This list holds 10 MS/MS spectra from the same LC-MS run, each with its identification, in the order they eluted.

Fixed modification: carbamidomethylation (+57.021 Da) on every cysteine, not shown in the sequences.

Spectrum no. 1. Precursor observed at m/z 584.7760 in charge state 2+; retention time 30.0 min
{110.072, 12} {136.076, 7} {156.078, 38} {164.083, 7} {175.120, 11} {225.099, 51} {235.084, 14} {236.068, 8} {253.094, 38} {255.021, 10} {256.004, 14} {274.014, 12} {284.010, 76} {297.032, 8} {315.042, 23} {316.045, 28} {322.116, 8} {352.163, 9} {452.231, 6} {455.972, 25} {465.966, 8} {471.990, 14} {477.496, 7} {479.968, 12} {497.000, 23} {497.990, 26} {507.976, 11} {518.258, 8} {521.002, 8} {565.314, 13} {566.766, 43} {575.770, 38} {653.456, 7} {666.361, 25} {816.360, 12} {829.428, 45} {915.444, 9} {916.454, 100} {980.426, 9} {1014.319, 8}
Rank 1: N(deam)HSYTLYNR (99%)
Cleavages seen: 6 of 8
Ion assignments: 916.454 is y7 | 225.099 is a2 | 829.428 is y6 | 253.094 is b2 | 575.770 is prec-H2O++ | 666.361 is y5 | 235.084 is b2-H2O | 565.314 is y4 | 110.072 is imm(H) | 175.120 is y1 | 518.258 is y8-H2O++ | 322.116 is b3-H2O | 236.068 is b2-NH3 | 136.076 is imm(Y) | 452.231 is y3

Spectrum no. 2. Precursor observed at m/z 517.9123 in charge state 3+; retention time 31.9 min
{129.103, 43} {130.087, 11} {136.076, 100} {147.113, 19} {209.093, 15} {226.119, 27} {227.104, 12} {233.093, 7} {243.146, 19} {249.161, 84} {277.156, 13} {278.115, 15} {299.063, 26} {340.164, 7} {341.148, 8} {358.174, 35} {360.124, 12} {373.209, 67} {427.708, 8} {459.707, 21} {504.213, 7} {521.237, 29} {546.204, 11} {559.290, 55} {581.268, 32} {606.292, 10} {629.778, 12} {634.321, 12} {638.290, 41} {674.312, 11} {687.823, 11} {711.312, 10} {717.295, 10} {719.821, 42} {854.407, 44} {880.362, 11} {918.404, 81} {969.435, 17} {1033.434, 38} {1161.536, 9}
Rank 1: IYNKDPM(ox)DWPEK (99%)
Cleavages seen: 9 of 11
Ion assignments: 136.076 is imm(Y) | 249.161 is a2 | 918.404 is y7 | 373.209 is y3 | 559.290 is y4 | 854.407 is y7-CH4SO | 129.103 is y1-H2O | 719.821 is y11++ | 638.290 is y10++ | 1033.434 is y8 | 358.174 is internal-NKD | 581.268 is y9++ | 521.237 is internal-YNKD | 459.707 is y7++ | 243.146 is internal-NK | 147.113 is y1 | 969.435 is y8-CH4SO | 209.093 is internal-PE-H2O | 278.115 is internal-YN | 277.156 is b2 | 629.778 is b10-H2O++ | 634.321 is b5 | 360.124 is internal-DPM(ox) | 227.104 is internal-PE | 687.823 is y11-CH4SO++ | 674.312 is y5 | 546.204 is internal-PM(ox)DW | 130.087 is y1-NH3 | 606.292 is y10-CH4SO++ | 711.312 is y11-NH3++ | 1161.536 is y9 | 427.708 is y7-CH4SO++

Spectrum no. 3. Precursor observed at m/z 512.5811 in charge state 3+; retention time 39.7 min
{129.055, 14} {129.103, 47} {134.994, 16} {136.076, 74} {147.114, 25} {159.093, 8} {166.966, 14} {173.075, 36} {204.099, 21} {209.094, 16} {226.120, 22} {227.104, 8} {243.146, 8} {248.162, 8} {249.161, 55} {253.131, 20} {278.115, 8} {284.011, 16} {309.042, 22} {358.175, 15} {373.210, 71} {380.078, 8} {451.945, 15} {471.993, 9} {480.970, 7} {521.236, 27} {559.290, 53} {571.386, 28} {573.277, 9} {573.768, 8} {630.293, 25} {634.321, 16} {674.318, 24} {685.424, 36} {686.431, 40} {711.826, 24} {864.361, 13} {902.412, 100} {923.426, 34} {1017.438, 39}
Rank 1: IYNKDPMDWPEK (99%)
Cleavages seen: 9 of 11
Ion assignments: 902.412 is y7 | 136.076 is imm(Y) | 373.210 is y3 | 249.161 is a2 | 559.290 is y4 | 129.103 is y1-H2O | 1017.438 is y8 | 521.236 is internal-YNKD | 630.293 is y10++ | 147.114 is y1 | 711.826 is y11++ | 674.318 is y5 | 209.094 is internal-PE-H2O | 634.321 is b5 | 358.175 is internal-NKD | 573.277 is y9++ | 159.093 is imm(W) | 243.146 is internal-NK | 227.104 is internal-PE | 278.115 is internal-YN

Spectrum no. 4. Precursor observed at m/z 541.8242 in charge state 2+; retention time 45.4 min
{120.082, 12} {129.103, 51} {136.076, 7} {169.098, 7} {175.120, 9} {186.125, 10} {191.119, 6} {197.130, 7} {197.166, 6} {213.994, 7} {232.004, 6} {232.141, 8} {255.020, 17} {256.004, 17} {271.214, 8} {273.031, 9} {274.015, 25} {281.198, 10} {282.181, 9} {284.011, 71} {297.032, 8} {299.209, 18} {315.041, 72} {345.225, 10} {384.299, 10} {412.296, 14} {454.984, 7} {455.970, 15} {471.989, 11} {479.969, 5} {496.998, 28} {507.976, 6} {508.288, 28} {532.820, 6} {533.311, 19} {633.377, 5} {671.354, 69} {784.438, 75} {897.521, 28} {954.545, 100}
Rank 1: KGILYYIGR (99%)
Cleavages seen: 8 of 8
Ion assignments: 954.545 is y8 | 784.438 is y6 | 671.354 is y5 | 508.288 is y4 | 897.521 is y7 | 533.311 is prec-NH3++ | 299.209 is b3 | 412.296 is b4 | 384.299 is a4 | 186.125 is b2 | 281.198 is b3-H2O | 345.225 is y3 | 282.181 is b3-NH3 | 175.120 is y1 | 271.214 is a3 | 232.141 is y2 | 136.076 is imm(Y) | 169.098 is b2-NH3 | 532.820 is prec-H2O++

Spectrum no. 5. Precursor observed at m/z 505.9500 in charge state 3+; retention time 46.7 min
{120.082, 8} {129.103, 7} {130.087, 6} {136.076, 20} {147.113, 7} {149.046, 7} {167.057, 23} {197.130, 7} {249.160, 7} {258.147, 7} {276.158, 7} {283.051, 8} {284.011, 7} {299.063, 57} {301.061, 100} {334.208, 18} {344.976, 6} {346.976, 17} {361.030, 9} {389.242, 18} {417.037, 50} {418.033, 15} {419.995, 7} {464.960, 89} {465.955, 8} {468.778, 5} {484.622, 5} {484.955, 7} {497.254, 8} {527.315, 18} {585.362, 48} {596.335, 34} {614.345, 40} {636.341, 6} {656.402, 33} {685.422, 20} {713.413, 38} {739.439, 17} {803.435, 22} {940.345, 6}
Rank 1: RLWASVM(ox)APVLEK (99%)
Cleavages seen: 8 of 12
Ion assignments: 585.362 is y5 | 614.345 is b5 | 713.413 is b6 | 596.335 is b5-H2O | 656.402 is y6 | 803.435 is y7 | 685.422 is a6 | 527.315 is b4 | 389.242 is y3 | 739.439 is y7-CH4SO | 276.158 is y2 | 258.147 is y2-H2O | 129.103 is y1-H2O | 484.955 is prec-CH4SO+++ M+1 | 147.113 is y1 | 130.087 is y1-NH3 | 484.622 is prec-CH4SO+++

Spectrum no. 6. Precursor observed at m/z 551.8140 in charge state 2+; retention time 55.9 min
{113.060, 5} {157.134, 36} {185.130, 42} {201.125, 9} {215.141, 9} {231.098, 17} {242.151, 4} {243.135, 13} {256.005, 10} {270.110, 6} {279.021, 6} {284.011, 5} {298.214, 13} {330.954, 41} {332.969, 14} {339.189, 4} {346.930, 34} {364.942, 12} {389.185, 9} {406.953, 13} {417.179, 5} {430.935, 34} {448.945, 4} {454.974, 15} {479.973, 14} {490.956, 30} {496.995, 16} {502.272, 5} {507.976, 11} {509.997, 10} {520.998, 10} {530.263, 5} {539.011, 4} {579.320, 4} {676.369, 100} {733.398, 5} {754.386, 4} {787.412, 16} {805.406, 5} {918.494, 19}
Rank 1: ALLQ(deam)PGDFLK (90%)
Cleavages seen: 4 of 9
Ion assignments: 676.369 is y6 | 185.130 is b2 | 157.134 is a2 | 918.494 is y8 | 787.412 is y7-H2O | 298.214 is b3 | 270.110 is internal-PGD | 417.179 is internal-PGDF | 530.263 is internal-PGDFL | 805.406 is y7 | 579.320 is y5

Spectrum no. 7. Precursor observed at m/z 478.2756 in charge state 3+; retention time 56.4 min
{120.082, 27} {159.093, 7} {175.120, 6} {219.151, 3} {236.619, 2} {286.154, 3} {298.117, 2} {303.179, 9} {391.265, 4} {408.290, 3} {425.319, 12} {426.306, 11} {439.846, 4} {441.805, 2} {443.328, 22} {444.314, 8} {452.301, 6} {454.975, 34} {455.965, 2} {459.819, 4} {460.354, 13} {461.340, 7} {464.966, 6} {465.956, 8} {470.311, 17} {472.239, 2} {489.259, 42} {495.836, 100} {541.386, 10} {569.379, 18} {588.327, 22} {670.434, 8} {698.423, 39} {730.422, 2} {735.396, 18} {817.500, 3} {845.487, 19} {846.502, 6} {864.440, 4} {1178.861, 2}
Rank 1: RLLSVEFVWQR (99%)
Cleavages seen: 7 of 10
Ion assignments: 489.259 is y3 | 698.423 is b6 | 120.082 is imm(F) | 588.327 is y4 | 845.487 is b7 | 569.379 is b5 | 735.396 is y5 | 470.311 is b4 | 541.386 is a5 | 303.179 is y2 | 159.093 is imm(W) | 452.301 is b4-H2O | 175.120 is y1 | 864.440 is y6 | 817.500 is a7 | 286.154 is y2-NH3 | 236.619 is y3-NH3++

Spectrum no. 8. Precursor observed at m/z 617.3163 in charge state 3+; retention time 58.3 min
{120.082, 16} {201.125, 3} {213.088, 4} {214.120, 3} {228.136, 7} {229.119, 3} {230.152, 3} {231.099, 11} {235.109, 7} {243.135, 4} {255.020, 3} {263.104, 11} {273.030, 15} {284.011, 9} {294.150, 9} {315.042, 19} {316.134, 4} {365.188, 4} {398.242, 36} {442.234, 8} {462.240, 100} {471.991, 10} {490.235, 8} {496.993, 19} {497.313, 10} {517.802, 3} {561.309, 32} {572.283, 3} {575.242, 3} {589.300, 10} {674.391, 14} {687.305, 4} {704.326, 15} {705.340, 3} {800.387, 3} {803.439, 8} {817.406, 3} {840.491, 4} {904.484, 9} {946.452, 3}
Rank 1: FDLNVDIETEIVPAM(ox)K (99%)
Cleavages seen: 12 of 15
Ion assignments: 462.240 is y4 | 398.242 is y4-CH4SO | 561.309 is y5 | 120.082 is imm(F) | 704.326 is b6 | 674.391 is y6 | 263.104 is b2 | 231.099 is internal-ET | 589.300 is b5 | 497.313 is y5-CH4SO | 904.484 is y8 | 294.150 is y2 | 442.234 is internal-DLNV | 490.235 is b4 | 803.439 is y7 | 235.109 is a2 | 228.136 is internal-LN | 365.188 is y3 | 316.134 is internal-PAM(ox) | 243.135 is internal-IE | 840.491 is y8-CH4SO | 687.305 is b6-NH3 | 213.088 is internal-ET-H2O | 817.406 is b7 | 230.152 is y2-CH4SO | 800.387 is b7-NH3 | 201.125 is internal-DL-CO | 214.120 is internal-NV | 229.119 is internal-DL | 572.283 is b5-NH3 | 946.452 is b8

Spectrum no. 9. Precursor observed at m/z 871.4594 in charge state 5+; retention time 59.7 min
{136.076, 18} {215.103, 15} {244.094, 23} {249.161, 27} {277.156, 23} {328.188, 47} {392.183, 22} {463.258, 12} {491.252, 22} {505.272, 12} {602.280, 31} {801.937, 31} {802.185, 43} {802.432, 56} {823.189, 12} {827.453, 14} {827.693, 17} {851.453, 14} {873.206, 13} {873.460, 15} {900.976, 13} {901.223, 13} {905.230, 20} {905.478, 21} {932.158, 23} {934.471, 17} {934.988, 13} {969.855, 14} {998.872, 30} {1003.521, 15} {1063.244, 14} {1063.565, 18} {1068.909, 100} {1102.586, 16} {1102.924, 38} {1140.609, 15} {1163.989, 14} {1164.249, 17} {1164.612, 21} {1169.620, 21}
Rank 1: VDIYLDQSNTPLSLTFEAYRFGGHYLRVKAPAKPGDEGK (90%)
Cleavages seen: 11 of 38
Ion assignments: 1068.909 is y29+++ | 328.188 is b3 | 1102.924 is y30+++ M+1 | 602.280 is y6 | 998.872 is y27+++ | 249.161 is internal-IY-CO | 932.158 is y25+++ | 277.156 is internal-IY | 244.094 is internal-DQ | 491.252 is b4 | 392.183 is internal-DIY | 1164.612 is y21-H2O++ | 1169.620 is y32+++ | 136.076 is imm(Y) | 934.471 is b8 | 1102.586 is y30+++ | 215.103 is b2 | 1140.609 is y31+++ | 969.855 is y26+++ | 463.258 is a4 | 505.272 is internal-DIYL

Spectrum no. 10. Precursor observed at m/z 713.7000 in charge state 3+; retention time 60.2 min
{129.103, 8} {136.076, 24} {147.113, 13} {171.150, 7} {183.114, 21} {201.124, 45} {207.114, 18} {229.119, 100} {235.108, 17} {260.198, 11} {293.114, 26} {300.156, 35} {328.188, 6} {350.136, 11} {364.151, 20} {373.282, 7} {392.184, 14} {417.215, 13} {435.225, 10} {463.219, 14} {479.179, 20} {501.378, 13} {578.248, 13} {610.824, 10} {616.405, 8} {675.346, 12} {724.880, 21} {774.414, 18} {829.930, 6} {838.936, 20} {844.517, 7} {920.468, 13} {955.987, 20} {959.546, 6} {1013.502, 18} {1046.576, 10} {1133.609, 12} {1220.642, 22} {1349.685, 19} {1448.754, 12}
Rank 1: IDAYEVVESSSDEVDKLLK (99%)
Cleavages seen: 17 of 18
Ion assignments: 229.119 is b2 | 201.124 is a2 | 300.156 is b3 | 293.114 is internal-YE | 136.076 is imm(Y) | 1220.642 is y11 | 724.880 is y13++ | 955.987 is y17++ | 479.179 is internal-DAYE | 838.936 is y15++ | 364.151 is internal-AYE | 1349.685 is y12 | 774.414 is y14++ | 207.114 is internal-AY-CO | 1013.502 is y18++ | 235.108 is internal-AY | 463.219 is b4 | 392.184 is internal-YEV | 501.378 is y4 | 920.468 is y16++ | 147.113 is y1 | 1133.609 is y10 | 1448.754 is y13 | 675.346 is y12++ | 260.198 is y2 | 350.136 is internal-DAY | 610.824 is y11++ | 435.225 is a4 | 1046.576 is y9 | 129.103 is y1-H2O | 616.405 is y5 | 373.282 is y3 | 844.517 is y7 | 328.188 is internal-EVV | 829.930 is y15-H2O++ | 959.546 is y8

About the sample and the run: Species of origin: Homo sapiens. Cleaved with trypsin. The technique used to fragment the peptides was HCD.